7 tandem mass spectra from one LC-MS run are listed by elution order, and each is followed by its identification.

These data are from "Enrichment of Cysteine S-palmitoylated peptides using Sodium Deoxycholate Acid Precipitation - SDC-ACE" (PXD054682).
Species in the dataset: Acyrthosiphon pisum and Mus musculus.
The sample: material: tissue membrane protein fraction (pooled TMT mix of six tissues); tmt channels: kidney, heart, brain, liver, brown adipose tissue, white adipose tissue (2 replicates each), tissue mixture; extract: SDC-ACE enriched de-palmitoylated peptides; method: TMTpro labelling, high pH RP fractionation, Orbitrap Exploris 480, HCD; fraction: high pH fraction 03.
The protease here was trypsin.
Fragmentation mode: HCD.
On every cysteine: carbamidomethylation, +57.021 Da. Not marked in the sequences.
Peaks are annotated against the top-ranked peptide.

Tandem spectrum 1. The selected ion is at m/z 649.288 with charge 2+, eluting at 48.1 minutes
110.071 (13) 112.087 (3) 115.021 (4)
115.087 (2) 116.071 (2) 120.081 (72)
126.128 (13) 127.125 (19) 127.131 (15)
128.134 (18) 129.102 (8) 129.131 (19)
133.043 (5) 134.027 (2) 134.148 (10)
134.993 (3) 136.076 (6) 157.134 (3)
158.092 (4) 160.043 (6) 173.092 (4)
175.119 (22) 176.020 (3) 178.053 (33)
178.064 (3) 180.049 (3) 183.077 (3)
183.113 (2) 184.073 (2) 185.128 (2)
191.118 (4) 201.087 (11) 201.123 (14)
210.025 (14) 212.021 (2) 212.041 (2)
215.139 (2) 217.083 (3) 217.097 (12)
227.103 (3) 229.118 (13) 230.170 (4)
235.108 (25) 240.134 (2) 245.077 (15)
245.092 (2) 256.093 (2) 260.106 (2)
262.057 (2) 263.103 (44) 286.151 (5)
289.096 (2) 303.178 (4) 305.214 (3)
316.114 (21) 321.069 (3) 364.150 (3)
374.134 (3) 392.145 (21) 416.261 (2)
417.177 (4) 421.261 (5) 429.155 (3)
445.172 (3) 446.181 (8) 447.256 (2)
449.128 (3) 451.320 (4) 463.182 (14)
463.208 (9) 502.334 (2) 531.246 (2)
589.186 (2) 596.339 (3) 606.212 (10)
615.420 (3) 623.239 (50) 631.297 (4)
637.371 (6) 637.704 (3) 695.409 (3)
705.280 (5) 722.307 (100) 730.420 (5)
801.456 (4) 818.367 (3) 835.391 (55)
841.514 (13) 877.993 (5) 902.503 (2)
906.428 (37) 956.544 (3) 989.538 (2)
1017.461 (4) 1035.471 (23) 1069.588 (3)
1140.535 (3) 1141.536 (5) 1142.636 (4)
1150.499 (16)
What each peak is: 175.119 y1+ +R | 303.178 y2+ +Q | 463.208 y3+ +C | 623.239 y4+ +C | 722.307 y5+ +V | 835.391 y6+ +I | 906.428 y7+ +A | 1035.471 y8+ +E | 1150.499 y9+ +D | 263.103 b2+ +FD | 392.145 b3+ +E | 463.182 b4+ +A | 158.092 y1-NH3+ | 286.151 y2-NH3+ | 446.181 y3-NH3+ | 606.212 y4-NH3+ | 705.280 y5-NH3+ | 818.367 y6-NH3+ | 1017.461 y8-H2O+ | 245.092 b2-H2O+ | 374.134 b3-H2O+ | 445.172 b4-H2O+ | 235.108 a2+ | 364.150 a3+ | 157.134 AI-CO internal | 173.092 EA-CO internal | 183.077 EA-H2O internal | 185.128 AI internal | 201.087 EA internal | 217.083 DE-CO internal | 245.077 DE internal | 260.106 VC internal | 289.096 CQ internal | 316.114 DEA internal | 321.069 CC internal | 449.128 CCQ internal | 112.087 Imm-R-NH3 | 120.081 Imm-F | 133.043 Imm-C(cam)
Peptide candidates:
* FDEAIVCCQR (confidence 99%)
Share of listed intensity explained: 63%; Stretches of unproven order: none

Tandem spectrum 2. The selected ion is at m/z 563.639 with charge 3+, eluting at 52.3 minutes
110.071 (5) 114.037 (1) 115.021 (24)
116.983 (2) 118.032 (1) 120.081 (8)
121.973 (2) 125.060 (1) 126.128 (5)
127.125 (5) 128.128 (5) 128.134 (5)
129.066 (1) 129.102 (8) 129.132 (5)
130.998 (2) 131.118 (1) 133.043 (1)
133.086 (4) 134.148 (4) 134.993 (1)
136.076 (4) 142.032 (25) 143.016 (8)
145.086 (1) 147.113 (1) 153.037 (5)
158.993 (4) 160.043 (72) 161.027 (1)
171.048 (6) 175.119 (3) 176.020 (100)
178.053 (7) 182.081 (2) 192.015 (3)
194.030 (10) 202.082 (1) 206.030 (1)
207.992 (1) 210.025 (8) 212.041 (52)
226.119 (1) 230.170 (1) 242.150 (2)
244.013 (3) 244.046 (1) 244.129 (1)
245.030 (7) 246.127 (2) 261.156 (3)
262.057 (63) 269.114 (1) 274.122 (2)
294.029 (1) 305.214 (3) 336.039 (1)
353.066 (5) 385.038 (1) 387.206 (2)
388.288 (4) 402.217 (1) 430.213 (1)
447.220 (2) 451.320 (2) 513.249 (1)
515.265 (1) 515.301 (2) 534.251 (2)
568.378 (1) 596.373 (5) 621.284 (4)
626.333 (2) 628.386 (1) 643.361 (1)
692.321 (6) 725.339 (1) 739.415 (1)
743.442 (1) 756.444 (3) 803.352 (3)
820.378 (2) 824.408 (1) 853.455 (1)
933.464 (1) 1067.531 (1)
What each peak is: 147.113 y1+ +K | 261.156 y2+ +N | 447.220 y4+ +GE | 534.251 y5+ +S | 621.284 y6+ +S | 692.321 y7+ +A | 820.378 y8+ +Q | 933.464 y9+ +I | 402.217 b3+ +IKC | 515.301 b4+ +L | 628.386 b5+ +L | 756.444 b6+ +Q | 129.102 y1-H2O+ | 244.129 y2-NH3+ | 803.352 y8-NH3+ | 739.415 b6-NH3+ | 133.043 Imm-C(cam)
Peptide candidates:
* IKCLLQIQASSGENK (confidence 90%)
Share of listed intensity explained: 7%; Protein: Mitochondrial carnitine/acylcarnitine carrier protein (Slc25a20, Q9Z2Z6); Stretches of unproven order: I1-C3, G12-E13

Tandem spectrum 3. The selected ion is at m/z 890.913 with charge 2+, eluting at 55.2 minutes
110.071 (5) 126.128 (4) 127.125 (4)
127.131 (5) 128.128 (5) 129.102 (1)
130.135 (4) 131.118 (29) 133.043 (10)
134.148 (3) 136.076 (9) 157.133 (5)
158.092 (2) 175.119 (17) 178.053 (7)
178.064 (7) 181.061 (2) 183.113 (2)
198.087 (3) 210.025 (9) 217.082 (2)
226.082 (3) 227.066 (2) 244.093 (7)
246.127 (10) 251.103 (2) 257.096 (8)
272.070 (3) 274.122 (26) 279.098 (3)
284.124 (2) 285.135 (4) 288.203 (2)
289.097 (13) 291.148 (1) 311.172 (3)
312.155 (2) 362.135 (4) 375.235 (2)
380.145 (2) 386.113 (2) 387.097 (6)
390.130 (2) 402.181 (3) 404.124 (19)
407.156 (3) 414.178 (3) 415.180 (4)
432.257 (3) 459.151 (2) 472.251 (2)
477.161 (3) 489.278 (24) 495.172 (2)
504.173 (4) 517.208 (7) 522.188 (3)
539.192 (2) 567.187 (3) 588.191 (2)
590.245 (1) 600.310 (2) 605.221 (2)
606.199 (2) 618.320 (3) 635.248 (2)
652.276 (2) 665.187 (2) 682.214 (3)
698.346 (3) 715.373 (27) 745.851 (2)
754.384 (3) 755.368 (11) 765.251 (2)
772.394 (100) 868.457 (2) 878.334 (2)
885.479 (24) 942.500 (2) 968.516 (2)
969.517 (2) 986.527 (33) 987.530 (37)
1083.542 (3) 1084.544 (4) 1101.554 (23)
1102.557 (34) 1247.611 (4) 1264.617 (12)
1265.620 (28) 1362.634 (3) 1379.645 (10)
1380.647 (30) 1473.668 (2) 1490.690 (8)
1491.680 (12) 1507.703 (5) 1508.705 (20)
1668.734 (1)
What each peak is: 175.119 y1+ +R | 288.203 y2+ +L | 375.235 y3+ +S | 432.257 y4+ +G | 489.278 y5+ +G | 618.320 y6+ +E | 715.373 y7+ +P | 772.394 y8+ +G | 885.479 y9+ +I | 986.527 y10+ +T | 1101.554 y11+ +D | 1264.617 y12+ +Y | 1379.645 y13+ +D | 1507.703 y14+ +Q | 274.122 b2+ +LC | 402.181 b3+ +Q | 517.208 b4+ +D | 158.092 y1-NH3+ | 472.251 y5-NH3+ | 600.310 y6-H2O+ | 698.346 y7-NH3+ | 754.384 y8-H2O+ | 755.368 y8-NH3+ | 868.457 y9-NH3+ | 968.516 y10-H2O+ | 1083.542 y11-H2O+ | 878.334 b7-H2O+ | 246.127 a2+ | 217.082 DT internal | 244.093 QD internal | 251.103 DY-CO internal | 279.098 DY internal | 284.124 GPE internal | 289.097 CQ internal | 362.135 YDT-H2O internal | 380.145 YDT internal | 404.124 CQD internal | 407.156 QDY internal | 495.172 DYDT internal | 567.187 CQDY internal | 133.043 Imm-C(cam) | 136.076 Imm-Y | 969.517 y10-H2O+ M+1 | 987.530 y10+ M+1
Peptide candidates:
* LCQDYDTIGPEGGSLR (confidence 99%)
Share of listed intensity explained: 60%; Protein: Ankyrin-1 (Ank1, Q02357); Stretches of unproven order: L1-C2

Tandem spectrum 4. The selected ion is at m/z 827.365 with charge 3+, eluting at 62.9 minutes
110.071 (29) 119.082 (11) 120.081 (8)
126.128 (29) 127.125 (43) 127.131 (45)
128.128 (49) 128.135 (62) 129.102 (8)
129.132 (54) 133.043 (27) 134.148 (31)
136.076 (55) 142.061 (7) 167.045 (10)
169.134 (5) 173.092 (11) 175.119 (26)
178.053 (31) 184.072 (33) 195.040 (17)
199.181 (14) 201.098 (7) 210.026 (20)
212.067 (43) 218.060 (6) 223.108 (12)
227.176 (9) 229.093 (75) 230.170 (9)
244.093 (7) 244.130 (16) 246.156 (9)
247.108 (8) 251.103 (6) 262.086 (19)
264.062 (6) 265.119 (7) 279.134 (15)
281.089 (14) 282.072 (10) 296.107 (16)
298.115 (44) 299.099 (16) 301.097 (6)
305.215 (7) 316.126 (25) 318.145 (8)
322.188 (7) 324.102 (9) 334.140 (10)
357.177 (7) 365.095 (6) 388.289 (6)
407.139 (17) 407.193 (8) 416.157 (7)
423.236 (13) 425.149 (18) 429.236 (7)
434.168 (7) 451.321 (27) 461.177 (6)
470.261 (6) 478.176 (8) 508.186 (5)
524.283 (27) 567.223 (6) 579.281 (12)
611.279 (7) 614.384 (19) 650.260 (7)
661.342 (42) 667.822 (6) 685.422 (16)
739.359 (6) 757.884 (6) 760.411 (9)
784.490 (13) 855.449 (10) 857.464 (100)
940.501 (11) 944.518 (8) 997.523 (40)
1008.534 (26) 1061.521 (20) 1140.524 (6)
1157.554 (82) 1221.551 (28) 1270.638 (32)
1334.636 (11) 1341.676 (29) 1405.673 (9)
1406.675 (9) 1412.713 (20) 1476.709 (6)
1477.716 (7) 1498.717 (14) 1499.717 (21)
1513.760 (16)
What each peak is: 175.119 y1+ +R | 322.188 y2+ +F | 423.236 y3+ +T | 524.283 y4+ +T | 661.342 y5+ +H | 760.411 y6+ +V | 857.464 y7+ +P | 429.236 y7++ | 1061.521 y9+ +GM(ox) | 1221.551 y10+ +C | 611.279 y10++ | 1334.636 y11+ +I | 667.822 y11++ | 1405.673 y12+ +A | 1476.709 y13+ +A | 229.093 b2+ +NN | 316.126 b3+ +S | 940.501 y8-CH4SO+ | 997.523 y9-CH4SO+ | 1157.554 y10-CH4SO+ | 579.281 y10-CH4SO++ | 1270.638 y11-CH4SO+ | 1341.676 y12-CH4SO+ | 1412.713 y13-CH4SO+ | 1513.760 y14-CH4SO+ | 212.067 b2-NH3+ | 298.115 b3-H2O+ | 299.099 b3-NH3+ | 461.177 b4-H2O+ | 201.098 a2+ | 244.130 TAA internal | 365.095 CGM(ox) internal | 407.139 YTC-H2O internal | 407.193 YTAA internal | 425.149 YTC internal | 478.176 ICGM(ox) internal | 110.071 Imm-H | 120.081 Imm-F | 133.043 Imm-C(cam) | 136.076 Imm-Y | 1406.675 y12+ M+1 | 1477.716 y13+ M+1
Peptide candidates:
* NNSYTCYTAAICGM(ox)PVHTTFR (confidence 99%)
Share of listed intensity explained: 52%; Protein: Sodium-dependent phosphate transporter 2 (Slc20a2, Q80UP8); Stretches of unproven order: Y4-T8, G13-M14

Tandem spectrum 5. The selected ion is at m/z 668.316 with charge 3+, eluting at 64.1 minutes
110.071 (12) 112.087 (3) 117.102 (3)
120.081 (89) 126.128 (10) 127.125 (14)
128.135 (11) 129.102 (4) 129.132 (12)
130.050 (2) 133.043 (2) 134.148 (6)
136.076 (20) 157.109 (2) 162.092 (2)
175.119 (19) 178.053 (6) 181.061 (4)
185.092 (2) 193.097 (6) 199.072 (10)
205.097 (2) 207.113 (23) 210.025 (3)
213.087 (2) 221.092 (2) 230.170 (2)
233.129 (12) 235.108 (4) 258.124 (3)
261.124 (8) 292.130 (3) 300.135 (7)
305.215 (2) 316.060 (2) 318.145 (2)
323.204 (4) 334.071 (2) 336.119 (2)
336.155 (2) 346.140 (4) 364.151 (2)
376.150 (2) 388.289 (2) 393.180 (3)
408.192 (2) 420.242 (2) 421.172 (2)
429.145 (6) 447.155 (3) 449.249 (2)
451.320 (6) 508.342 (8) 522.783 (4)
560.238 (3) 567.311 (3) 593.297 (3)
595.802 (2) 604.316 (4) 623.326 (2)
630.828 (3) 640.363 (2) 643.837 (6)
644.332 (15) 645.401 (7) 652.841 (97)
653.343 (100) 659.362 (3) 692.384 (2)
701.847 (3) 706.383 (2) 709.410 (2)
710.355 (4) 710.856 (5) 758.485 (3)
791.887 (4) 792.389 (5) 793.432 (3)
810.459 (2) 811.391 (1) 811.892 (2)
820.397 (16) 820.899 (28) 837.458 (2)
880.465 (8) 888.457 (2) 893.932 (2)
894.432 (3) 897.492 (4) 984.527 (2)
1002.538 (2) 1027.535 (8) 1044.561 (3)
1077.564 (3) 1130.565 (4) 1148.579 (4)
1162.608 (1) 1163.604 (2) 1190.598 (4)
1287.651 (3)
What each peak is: 175.119 y1+ +R | 709.410 y5+ | 810.459 y6+ +T | 897.492 y7+ +S | 449.249 y7++ | 1044.561 y8+ +F | 522.783 y8++ | 604.316 y9++ +Y | 652.841 y10++ +P | 710.355 y11++ +D | 791.887 y12++ +Y | 820.397 y13++ +G | 893.932 y14++ +F | 130.050 b1+ +(ac)-S | 364.151 b3+ +SF | 421.172 b4+ +G | 157.109 y1-H2O+ | 692.384 y5-NH3+ | 793.432 y6-NH3+ | 880.465 y7-NH3+ | 1027.535 y8-NH3+ | 1190.598 y9-NH3+ | 595.802 y9-NH3++ | 1287.651 y10-NH3+ | 643.837 y10-H2O++ | 644.332 y10-NH3++ | 701.847 y11-NH3++ | 811.391 y13-H2O++ | 811.892 y13-NH3++ | 199.072 b2-H2O+ | 346.140 b3-H2O+ | 336.155 a3+ | 393.180 a4+ | 185.092 DP-CO internal | 193.097 GY-CO internal | 205.097 FG internal | 207.113 SF-CO internal | 213.087 DP internal | 221.092 GY internal | 233.129 PY-CO internal | 235.108 SF internal | 261.124 PY internal | 292.130 SFG internal | 336.119 GYD internal | 376.150 YDP internal | 408.192 PYF internal | 112.087 Imm-R-NH3 | 120.081 Imm-F | 136.076 Imm-Y | 653.343 y10++ M+1 | 710.856 y11++ M+1 | 792.389 y12++ M+1 | 820.899 y13++ M+1 | 894.432 y14++ M+1
Peptide candidates:
* (ac)-SSFGYDPYFSTSYKRR (confidence 99%)
Share of listed intensity explained: 75%; Protein: Neurofilament light polypeptide (Nefl, P08551); Stretches of unproven order: S12-R15

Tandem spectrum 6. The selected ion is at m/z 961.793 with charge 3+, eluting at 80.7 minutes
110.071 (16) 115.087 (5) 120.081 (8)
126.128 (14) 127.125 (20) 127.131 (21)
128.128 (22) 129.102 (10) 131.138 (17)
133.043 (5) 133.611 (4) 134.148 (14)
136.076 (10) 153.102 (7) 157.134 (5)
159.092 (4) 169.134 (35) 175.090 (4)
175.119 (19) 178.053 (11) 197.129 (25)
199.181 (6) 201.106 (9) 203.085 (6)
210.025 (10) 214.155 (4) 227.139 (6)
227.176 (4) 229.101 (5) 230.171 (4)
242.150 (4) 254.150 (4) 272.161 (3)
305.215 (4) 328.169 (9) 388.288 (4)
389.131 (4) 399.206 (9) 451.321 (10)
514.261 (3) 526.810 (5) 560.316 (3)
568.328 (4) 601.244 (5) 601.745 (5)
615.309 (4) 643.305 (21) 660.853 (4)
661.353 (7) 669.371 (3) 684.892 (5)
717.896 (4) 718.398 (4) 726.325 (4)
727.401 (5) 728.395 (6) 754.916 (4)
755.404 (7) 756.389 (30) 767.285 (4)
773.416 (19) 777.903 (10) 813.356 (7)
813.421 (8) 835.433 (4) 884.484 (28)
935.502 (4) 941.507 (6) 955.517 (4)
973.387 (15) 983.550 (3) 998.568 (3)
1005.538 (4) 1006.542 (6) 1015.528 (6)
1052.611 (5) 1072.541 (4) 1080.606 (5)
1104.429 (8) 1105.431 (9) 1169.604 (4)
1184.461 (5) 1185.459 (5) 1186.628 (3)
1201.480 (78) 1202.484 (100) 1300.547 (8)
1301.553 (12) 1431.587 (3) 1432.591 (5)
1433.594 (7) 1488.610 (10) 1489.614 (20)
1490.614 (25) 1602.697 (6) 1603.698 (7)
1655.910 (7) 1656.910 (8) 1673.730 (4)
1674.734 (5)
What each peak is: 175.119 y1+ +R | 726.325 y5+ | 813.356 y6+ +S | 973.387 y7+ +C | 1104.429 y8+ +M | 1201.480 y9+ +P | 601.244 y9++ | 1300.547 y10+ +V | 1431.587 y11+ +M | 1488.610 y12+ +G | 514.261 b4+ | 643.305 b5+ +E | 756.389 b6+ +I | 884.484 b7+ +K | 1080.606 b9+ +PV | 1184.461 y9-NH3+ | 717.896 b13-H2O++ | 615.309 a5+ | 728.395 a6+ | 1052.611 a9+ | 242.150 ALG internal | 328.169 PVM internal | 389.131 PMC internal | 399.206 PVMA internal | 767.285 PMCSYQ internal | 133.043 Imm-C(cam) | 136.076 Imm-Y | 601.745 y9++ M+1 | 718.398 b13-H2O++ M+1 | 1105.431 y8+ M+1 | 1185.459 y9-NH3+ M+1 | 1202.484 y9+ M+1 | 1301.553 y10+ M+1 | 1432.591 y11+ M+1 | 1433.594 y11+ M+2
Peptide candidates:
* LDREEIKPVMALGMVPMCSYQMER (confidence 99%)
Share of listed intensity explained: 46%; Protein: Carnitine O-palmitoyltransferase 1, muscle isoform (Cpt1b, Q924X2); Stretches of unproven order: L1-E4, P8-V9, M10-L12, Y20-E23

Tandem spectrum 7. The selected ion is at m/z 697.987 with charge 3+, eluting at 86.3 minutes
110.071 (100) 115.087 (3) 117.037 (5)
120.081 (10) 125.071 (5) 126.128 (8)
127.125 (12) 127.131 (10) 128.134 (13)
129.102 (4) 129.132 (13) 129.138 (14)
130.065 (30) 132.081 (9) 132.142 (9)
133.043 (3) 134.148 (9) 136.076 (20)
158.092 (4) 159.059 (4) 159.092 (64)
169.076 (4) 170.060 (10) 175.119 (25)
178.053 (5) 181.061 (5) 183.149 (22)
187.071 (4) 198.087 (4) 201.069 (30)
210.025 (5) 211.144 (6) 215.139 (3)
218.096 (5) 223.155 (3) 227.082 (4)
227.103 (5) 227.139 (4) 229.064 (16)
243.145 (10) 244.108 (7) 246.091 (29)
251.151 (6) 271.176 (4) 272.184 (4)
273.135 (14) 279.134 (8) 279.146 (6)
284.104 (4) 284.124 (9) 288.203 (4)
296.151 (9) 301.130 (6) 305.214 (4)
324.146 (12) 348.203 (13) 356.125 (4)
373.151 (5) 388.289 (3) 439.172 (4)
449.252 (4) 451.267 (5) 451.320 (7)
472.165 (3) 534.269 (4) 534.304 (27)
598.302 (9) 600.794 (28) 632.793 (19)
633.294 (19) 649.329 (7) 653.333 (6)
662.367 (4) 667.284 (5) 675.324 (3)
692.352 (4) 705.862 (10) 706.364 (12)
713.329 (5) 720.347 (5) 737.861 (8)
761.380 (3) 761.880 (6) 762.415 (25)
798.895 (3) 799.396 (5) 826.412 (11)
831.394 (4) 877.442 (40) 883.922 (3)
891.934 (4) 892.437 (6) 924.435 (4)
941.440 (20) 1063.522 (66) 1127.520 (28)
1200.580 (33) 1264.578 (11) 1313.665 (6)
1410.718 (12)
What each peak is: 175.119 y1+ +R | 288.203 y2+ +I | 451.267 y3+ +Y | 598.302 y4+ +M(ox) | 713.329 y5+ +D | 826.412 y6+ +L | 941.440 y7+ +D | 1127.520 y8+ +W | 1264.578 y9+ +H | 632.793 y9++ | 737.861 y11++ +PI | 246.091 b2+ +MN | 158.092 y1-NH3+ | 271.176 y2-NH3+ | 534.304 y4-CH4SO+ | 649.329 y5-CH4SO+ | 762.415 y6-CH4SO+ | 877.442 y7-CH4SO+ | 1063.522 y8-CH4SO+ | 1200.580 y9-CH4SO+ | 600.794 y9-CH4SO++ | 1313.665 y10-CH4SO+ | 1410.718 y11-CH4SO+ | 705.862 y11-CH4SO++ | 229.064 b2-NH3+ | 472.165 b4-NH3+ | 218.096 a2+ | 284.124 GEP internal | 348.203 PIH internal | 373.151 WGE internal | 439.172 HWD internal | 110.071 Imm-H | 136.076 Imm-Y | 159.092 Imm-W | 633.294 y9++ M+1 | 706.364 y11-CH4SO++ M+1
Peptide candidates:
* MNWGEPIHWDLDM(ox)YIR (confidence 99%)
Share of listed intensity explained: 61%; Stretches of unproven order: M1-N2, W3-E5, P6-I7